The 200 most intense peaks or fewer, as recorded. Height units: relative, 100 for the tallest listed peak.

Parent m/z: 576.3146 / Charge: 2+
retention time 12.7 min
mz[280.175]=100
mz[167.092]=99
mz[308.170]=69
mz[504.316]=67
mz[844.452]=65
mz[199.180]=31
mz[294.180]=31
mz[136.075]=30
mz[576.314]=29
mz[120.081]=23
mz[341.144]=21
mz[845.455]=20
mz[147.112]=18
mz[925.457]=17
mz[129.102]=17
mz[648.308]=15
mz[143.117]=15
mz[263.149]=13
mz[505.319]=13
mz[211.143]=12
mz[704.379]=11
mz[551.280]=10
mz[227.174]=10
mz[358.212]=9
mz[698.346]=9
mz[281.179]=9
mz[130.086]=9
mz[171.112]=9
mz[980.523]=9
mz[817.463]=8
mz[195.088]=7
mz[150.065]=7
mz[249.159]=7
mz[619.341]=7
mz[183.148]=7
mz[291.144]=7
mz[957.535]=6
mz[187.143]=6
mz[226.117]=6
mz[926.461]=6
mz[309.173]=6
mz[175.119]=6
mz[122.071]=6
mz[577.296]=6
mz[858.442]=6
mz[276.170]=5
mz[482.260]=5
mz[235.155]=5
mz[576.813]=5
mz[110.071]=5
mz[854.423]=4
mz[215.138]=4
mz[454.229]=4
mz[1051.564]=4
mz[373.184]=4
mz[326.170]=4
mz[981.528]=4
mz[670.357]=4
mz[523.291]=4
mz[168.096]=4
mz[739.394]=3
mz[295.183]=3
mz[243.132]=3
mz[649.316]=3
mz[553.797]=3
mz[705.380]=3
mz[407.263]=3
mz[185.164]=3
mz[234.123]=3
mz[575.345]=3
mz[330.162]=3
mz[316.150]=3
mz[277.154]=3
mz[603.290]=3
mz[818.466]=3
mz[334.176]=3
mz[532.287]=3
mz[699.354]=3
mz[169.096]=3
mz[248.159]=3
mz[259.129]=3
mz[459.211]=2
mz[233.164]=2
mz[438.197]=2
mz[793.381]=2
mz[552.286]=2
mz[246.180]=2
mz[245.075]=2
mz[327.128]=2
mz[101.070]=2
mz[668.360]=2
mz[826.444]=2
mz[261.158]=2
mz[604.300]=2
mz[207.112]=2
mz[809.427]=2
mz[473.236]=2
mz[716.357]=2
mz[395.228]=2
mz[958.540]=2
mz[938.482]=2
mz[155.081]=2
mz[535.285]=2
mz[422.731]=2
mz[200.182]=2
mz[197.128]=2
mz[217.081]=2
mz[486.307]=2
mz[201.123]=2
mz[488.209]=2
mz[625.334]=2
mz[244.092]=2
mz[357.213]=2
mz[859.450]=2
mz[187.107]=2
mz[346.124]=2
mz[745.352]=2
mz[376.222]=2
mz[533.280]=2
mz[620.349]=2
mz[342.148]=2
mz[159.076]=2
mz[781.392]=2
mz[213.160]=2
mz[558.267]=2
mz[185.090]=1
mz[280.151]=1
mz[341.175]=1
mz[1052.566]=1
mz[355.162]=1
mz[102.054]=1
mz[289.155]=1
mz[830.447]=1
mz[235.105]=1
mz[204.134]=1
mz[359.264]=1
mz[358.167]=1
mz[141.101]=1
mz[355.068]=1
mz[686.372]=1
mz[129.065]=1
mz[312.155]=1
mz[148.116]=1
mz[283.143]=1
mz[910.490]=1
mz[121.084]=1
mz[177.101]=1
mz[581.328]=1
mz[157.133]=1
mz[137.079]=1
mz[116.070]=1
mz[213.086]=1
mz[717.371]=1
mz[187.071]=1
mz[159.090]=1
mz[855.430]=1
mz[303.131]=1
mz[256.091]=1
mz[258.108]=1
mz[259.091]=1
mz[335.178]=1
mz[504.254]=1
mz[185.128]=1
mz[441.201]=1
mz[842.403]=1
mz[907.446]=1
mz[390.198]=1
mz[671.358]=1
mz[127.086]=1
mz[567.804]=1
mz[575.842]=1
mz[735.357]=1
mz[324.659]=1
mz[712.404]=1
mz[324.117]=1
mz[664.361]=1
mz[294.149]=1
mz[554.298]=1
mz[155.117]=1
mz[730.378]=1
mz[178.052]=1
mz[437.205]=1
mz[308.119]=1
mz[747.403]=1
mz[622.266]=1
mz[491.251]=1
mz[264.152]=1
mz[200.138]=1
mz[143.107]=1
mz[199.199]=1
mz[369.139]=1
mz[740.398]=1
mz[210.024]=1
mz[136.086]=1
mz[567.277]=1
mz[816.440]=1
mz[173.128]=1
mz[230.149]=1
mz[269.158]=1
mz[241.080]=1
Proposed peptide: H[+57.0215]LPQDPLFK
Confidence: uncertain, 55%
Other candidates: [+57.0215]-HLPQDPLFK (outside chance, 35%)
From protein: Citrate synthase, mitochondrial (cs, Q553V1)
Position in protein: 359-367
Species: Dictyostelium discoideum
Observed mass: 1150.615 Da
Identified fragments, taking the likeliest candidate:
101.070 → immonium Q
110.071 → immonium H
120.081 → immonium F
121.084 → immonium F isotope
129.102 → y1-H2O+
130.086 → y1-NH3+
147.112 → y1+
148.116 → y1+ isotope
167.092 → a1+
168.096 → a1+ isotope
183.148 → internal-LP-CO
185.090 → internal-DP-CO
211.143 → internal-LP
213.086 → internal-DP
226.117 → internal-PQ
233.164 → internal-LF-CO
244.092 → internal-QD
261.158 → internal-LF
276.170 → y2-H2O+
277.154 → y2-NH3+
280.175 → a2+
281.179 → a2+ isotope
294.180 → y2+
295.183 → y2+ isotope
308.170 → b2+
309.173 → b2+ isotope
324.659 → b5++
326.170 → internal-DPL
341.144 → internal-PQD
342.148 → internal-PQD isotope
358.212 → internal-PLF
373.184 → b6++
407.263 → y3+
422.731 → y7++
438.197 → internal-PQDP
454.229 → internal-LPQD
473.236 → internal-DPLF
486.307 → y4-H2O+
504.316 → y4+
505.319 → y4+ isotope
533.280 → b4+
551.280 → internal-PQDPL
552.286 → internal-PQDPL isotope
567.804 → p-NH3++
576.314 → p++
576.813 → p++ isotope
619.341 → y5+
620.349 → y5+ isotope
648.308 → b5+
649.316 → b5+ isotope
698.346 → internal-PQDPLF
699.354 → internal-PQDPLF isotope
730.378 → y6-NH3+
745.352 → b6+
747.403 → y6+
826.444 → y7-H2O+
830.447 → a7+
844.452 → y7+
845.455 → y7+ isotope
858.442 → b7+
859.450 → b7+ isotope
957.535 → y8+
958.540 → y8+ isotope

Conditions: The study covers Dictyostelium discoideum and Salmonella enterica subsp. enterica serovar Typhimurium str. 14028S. The study asks how the Salmonella Typhimurium effectors SopB and SifA remodel the Salmonella-containing vacuole in the amoeba Dictyostelium discoideum. Fractions enriched in the vacuoles were isolated from amoebae infected with wild-type, sopB or sifA bacteria and analysed by gel-fractionated shotgun proteomics. The proteins underwent trypsin digestion. Spectra from Q Exactive, fragmentation method HCD.